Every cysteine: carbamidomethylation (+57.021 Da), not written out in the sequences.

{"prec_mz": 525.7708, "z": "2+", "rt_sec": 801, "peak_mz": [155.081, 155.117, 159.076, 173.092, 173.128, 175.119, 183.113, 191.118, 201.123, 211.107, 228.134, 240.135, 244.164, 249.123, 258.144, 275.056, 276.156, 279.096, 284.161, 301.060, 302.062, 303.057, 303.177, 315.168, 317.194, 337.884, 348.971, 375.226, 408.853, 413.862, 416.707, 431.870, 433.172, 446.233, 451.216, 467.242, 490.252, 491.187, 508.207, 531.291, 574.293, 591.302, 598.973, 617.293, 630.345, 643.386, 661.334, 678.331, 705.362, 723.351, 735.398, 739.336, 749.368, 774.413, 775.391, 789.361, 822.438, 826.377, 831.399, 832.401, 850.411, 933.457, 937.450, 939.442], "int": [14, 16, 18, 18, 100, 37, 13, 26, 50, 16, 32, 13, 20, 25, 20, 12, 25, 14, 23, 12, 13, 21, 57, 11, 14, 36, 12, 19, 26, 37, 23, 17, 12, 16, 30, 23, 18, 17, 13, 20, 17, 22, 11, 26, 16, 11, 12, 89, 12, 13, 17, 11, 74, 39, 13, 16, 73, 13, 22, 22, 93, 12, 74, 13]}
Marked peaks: y(2) (276.156), y(3) (375.226), y(4) (490.252), y(5) (591.302), y(6) (678.331), y(7) (749.368), y(8) (850.411), y(9) (937.450), b(2) (201.123), b(8) (775.391), y(2)-H2O (258.144), y(8)-H2O (832.401), y(8)-H2O²⁺ (416.707), b(2)-H2O (183.113), b(3)-H2O (284.161), a(2) (173.128), int(TA-H2O) (155.081), int(AS) (159.076), int(TA) (173.092)
Interpretation: LSTASTDVEK
Confidence: very strong
Modifications: none | Chemical formula: C43H75N11O19 | Calculated monoisotopic mass: 1049.5241 Da | Matched intensity: 44% | Cleavages seen: 8 of 9 | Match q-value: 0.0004 | Measured neutral mass: 1049.527 Da | Order not fixed by the main ion series: E9-K10

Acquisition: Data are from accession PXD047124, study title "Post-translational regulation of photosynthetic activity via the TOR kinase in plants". Sampled organism(s): Nicotiana benthamiana. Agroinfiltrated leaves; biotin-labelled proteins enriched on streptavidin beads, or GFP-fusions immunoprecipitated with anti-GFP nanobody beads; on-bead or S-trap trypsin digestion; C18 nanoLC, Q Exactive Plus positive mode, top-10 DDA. Recorded for this sample: material: leaf; treatment: biotin labelling; time: 30 min; extract: streptavidin enrichment of biotinylated proteins. Protease: trypsin. Fragmented using HCD.